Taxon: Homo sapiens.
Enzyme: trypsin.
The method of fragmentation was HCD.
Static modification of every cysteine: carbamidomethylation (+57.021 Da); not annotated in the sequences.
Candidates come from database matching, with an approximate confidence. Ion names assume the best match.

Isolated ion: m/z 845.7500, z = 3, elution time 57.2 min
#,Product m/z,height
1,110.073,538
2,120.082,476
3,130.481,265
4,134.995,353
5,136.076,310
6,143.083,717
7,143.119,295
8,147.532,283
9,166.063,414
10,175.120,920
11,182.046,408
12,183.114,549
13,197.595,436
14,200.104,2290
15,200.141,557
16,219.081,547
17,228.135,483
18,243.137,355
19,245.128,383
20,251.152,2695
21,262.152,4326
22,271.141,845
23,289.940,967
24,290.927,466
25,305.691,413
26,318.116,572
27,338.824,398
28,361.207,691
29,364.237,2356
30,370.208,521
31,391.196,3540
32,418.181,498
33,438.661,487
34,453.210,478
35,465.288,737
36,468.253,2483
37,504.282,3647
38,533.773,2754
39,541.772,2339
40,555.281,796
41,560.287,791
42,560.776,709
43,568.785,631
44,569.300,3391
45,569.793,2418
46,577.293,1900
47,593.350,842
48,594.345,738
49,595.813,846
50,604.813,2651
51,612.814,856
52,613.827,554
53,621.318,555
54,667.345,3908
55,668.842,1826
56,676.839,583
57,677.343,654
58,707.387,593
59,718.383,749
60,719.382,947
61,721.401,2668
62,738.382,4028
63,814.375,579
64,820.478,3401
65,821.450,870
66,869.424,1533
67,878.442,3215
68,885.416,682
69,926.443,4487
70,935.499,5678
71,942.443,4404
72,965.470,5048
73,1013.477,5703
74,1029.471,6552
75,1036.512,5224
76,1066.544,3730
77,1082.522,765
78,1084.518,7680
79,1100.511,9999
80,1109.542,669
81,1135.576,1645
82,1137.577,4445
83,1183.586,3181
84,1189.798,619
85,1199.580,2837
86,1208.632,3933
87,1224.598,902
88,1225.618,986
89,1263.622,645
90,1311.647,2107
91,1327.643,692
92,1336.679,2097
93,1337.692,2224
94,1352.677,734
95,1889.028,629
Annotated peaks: y1 (175.12) | y2 (262.15) | y3 (391.20) | y4 (504.28) | y5 (667.35) | y6 (738.38) | y7 (885.42) | y8 (942.44) | y9 (1029.47) | y10 (1100.51) | y11 (1199.58) | y12 (1327.64) | b2 (251.15) | b3 (364.24) | b4 (465.29) | b5 (593.35) | b6 (721.40) | b6^2+ (361.21) | b7 (820.48) | b8 (935.50) | b8^2+ (468.25) | b9 (1066.54) | b9^2+ (533.77) | b10 (1137.58) | b10^2+ (569.30) | b11 (1208.63) | b11^2+ (604.81) | b12 (1336.68) | b12^2+ (668.84) | b13^2+ (718.38) | y2-NH3 (245.13) | y8-CH4SO (878.44) | y9-CH4SO (965.47) | y10-CH4SO (1036.51) | y11-CH4SO (1135.58) | b10-H2O^2+ (560.29) | b10-NH3^2+ (560.78) | b11-H2O^2+ (595.81) | b18-NH3^2+ (926.44) | AA internal (143.08) | AQ internal (200.10) | QV-CO internal (200.14) | M(+15.99)A internal (219.08) | QV internal (228.14) | LE internal (243.14) | AAQ internal (271.14) | DMA internal (318.12) | AAQV internal (370.21) | immonium H (110.07) | immonium Y (136.08) | b12 M+1 (1337.69)
Possible identities:
  IHLTQQVDMAAQVASGM(+15.99)AYLESR (probable, 90%)
Modified residues: oxidation on M17
Formula: C107H175N31O36S2
Precursor error: +1.0 ppm
Explained intensity: 72%
Cleavages seen: 21 of 22
Protein: Tyrosine-protein kinase FRK (FRK, P42685)
Location: 326-348
Taxon: Homo sapiens
Observed mass: 2534.228 Da
Order taken from the database: I1-H2